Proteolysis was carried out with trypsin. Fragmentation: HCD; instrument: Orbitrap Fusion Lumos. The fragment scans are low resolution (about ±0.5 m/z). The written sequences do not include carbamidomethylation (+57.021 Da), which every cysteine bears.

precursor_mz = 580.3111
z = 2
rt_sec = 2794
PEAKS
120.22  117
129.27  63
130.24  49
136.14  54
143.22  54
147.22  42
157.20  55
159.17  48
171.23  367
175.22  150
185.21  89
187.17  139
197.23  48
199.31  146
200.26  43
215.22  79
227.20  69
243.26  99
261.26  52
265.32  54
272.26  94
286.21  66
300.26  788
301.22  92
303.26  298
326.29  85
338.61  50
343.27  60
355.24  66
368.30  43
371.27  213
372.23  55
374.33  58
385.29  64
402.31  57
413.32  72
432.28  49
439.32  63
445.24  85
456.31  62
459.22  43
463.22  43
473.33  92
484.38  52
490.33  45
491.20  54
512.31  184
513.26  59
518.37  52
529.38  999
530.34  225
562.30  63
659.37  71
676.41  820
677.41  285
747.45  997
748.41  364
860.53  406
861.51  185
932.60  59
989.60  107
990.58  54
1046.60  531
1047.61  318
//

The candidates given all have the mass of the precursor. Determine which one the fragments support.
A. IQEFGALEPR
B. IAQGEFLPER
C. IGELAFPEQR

(C)

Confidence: 0.99
Marked peaks: 175.22: y1; 303.26: y2; 432.28: y3; 529.38: y4; 676.41: y5; 747.45: y6; 374.33: y6^2+; 860.53: y7; 989.60: y8; 1046.60: y9; 171.23: b2; 300.26: b3; 413.32: b4; 484.38: b5; 157.20: y1-H2O; 286.21: y2-NH3; 512.31: y4-NH3; 659.37: y5-NH3; 143.22: a2; 272.26: a3; 385.29: a4; 120.22: imm. F; 513.26: y4-NH3 13C; 530.34: y4 13C; 677.41: y5 13C; 748.41: y6 13C; 861.51: y7 13C; 990.58: y8 13C; 1047.61: y9 13C